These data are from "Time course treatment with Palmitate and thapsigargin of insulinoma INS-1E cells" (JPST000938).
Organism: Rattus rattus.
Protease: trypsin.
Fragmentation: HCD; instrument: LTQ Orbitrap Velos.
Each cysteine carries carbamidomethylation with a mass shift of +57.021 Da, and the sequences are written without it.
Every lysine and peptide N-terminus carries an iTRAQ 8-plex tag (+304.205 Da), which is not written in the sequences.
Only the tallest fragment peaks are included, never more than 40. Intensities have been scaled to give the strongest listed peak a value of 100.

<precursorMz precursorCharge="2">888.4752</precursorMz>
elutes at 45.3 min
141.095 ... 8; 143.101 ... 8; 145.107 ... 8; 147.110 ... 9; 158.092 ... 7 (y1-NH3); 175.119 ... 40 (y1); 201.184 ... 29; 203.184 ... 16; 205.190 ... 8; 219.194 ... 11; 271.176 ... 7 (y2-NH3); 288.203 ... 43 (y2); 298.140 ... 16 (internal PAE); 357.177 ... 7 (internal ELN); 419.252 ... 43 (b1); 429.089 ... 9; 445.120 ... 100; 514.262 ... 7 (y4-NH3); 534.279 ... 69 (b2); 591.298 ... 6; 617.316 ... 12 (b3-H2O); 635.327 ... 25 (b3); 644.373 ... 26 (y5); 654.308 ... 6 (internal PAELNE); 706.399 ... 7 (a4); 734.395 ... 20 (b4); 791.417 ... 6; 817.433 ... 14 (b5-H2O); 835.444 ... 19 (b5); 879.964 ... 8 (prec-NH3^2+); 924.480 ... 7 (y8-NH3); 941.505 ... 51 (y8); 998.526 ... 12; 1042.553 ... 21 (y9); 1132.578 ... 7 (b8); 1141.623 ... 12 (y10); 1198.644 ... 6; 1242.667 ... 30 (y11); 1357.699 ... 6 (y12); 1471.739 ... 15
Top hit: NDTVTPAELNELR (99%)
Theoretical neutral mass: 1774.9368 Da | Cleavages seen: 8 of 12 | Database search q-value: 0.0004 | Measured neutral mass: 1774.936 Da